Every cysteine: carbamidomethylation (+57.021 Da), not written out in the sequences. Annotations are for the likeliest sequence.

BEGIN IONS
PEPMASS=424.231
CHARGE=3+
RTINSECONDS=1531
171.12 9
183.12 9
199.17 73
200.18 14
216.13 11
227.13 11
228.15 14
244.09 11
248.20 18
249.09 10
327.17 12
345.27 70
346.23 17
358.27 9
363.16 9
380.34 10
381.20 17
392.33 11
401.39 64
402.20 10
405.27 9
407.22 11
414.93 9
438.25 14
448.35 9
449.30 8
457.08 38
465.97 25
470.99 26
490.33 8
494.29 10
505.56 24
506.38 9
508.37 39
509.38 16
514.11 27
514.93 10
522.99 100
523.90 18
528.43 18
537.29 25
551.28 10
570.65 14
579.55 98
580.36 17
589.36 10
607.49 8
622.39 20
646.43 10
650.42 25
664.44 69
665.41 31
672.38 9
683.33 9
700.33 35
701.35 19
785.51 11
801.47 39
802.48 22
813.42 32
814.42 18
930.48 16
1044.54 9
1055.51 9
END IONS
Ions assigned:
y2: 248.20
y3: 345.27
y4: 508.37
y7: 801.47
y7 2+: 401.39
y8: 930.48
y8 2+: 465.97
y9: 1044.54
y9 2+: 522.99
y10 2+: 579.55
y4-H2O: 490.33
a2: 199.17
b5-H2O or y5-H2O: 589.36
y5 or b5: 607.49
b6-H2O or y6-H2O: 646.43
y6 or b6: 664.44
y4 isotope: 509.38
y7 isotope: 802.48
Rank 1: IINEHGVYPTK
Estimated confidence: 99%
Share of listed intensity explained: 50%
Cleavages seen: 7 of 10
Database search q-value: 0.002
Precursor neutral mass: 1269.671 Da

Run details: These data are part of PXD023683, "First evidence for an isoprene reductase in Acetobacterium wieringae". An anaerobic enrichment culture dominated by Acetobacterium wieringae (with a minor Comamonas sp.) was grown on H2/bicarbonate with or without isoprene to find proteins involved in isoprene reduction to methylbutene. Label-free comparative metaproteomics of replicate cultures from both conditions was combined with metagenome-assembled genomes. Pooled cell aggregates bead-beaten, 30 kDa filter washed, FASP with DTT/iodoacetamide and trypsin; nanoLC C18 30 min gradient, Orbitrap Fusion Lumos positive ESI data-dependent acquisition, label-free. Experimental condition: organism: enrichment culture (Acetobacterium wieringae and Comamonas sp.); material: cells; medium: H2/bicarbonate minimal medium; treatment: isoprene; time: 10 days. The peptides result from digestion with trypsin. Tandem mass spectra were obtained on Orbitrap Fusion Lumos by means of HCD fragmentation. Low-resolution MS/MS; allow 0.5 m/z on fragment masses.